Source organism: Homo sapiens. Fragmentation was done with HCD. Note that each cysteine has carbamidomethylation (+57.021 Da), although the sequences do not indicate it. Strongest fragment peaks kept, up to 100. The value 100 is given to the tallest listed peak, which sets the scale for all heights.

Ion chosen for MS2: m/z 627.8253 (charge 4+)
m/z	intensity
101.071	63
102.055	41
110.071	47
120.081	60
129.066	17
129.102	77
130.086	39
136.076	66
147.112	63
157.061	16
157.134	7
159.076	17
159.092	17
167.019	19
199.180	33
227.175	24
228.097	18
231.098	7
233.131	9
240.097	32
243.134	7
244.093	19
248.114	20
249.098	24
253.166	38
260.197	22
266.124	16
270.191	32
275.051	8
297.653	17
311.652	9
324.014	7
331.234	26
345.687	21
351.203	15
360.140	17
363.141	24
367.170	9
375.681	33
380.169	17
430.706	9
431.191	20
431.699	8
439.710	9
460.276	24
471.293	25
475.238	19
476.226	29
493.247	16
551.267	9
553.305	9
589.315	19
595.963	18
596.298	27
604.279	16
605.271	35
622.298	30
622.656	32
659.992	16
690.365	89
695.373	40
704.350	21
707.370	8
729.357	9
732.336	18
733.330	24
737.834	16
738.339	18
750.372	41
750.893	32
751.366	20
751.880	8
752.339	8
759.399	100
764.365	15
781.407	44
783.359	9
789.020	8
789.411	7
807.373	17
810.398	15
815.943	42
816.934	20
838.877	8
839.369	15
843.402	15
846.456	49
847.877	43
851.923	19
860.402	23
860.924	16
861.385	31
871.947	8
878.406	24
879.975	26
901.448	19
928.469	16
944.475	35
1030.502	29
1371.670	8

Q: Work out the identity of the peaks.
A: 147.112 -> y1 +K; 260.197 -> y2 +L; 331.234 -> y3 +A; 460.276 -> y4 +E; 589.315 -> y5 +E; 690.365 -> y6 +T; 345.687 -> y6^2; 846.456 -> y8 +GV; 695.373 -> y13^2; 759.399 -> y14^2 +Q; 815.943 -> y15^2 +I; 879.975 -> y16^2 +Q; 266.124 -> b2 +QH; 380.169 -> b3 +N; 493.247 -> b4 +L; 622.298 -> b5 +E; 311.652 -> b5^2; 375.681 -> b6^2 +Q; 878.406 -> b7 +Q; 439.710 -> b7^2; 781.407 -> b13^2; 750.372 -> b20^3; 129.102 -> y1-H2O; 130.086 -> y1-NH3; 750.893 -> y14-NH3^2; 248.114 -> b2-H2O; 249.098 -> b2-NH3; 363.141 -> b3-NH3; 475.238 -> b4-H2O; 476.226 -> b4-NH3; 604.279 -> b5-H2O; 605.271 -> b5-NH3; 732.336 -> b6-H2O; 733.330 -> b6-NH3; 367.170 -> b6-NH3^2; 860.402 -> b7-H2O; 861.385 -> b7-NH3; 430.706 -> b7-H2O^2; 431.191 -> b7-NH3^2; 551.267 -> b9-H2O^2; 851.923 -> b15-NH3^2; 901.448 -> b16-NH3^2; 101.071 -> a1; 159.076 -> int(TG); 231.098 -> int(TE); 243.134 -> int(LE); 360.140 -> int(TEE); 102.055 -> immonium E; 110.071 -> immonium H

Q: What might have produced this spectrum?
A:
1) QHNLEQQIQARNTTGVTEEALK	confident

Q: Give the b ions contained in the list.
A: b2, b3, b4, b5, b6, b7, b13 and b20.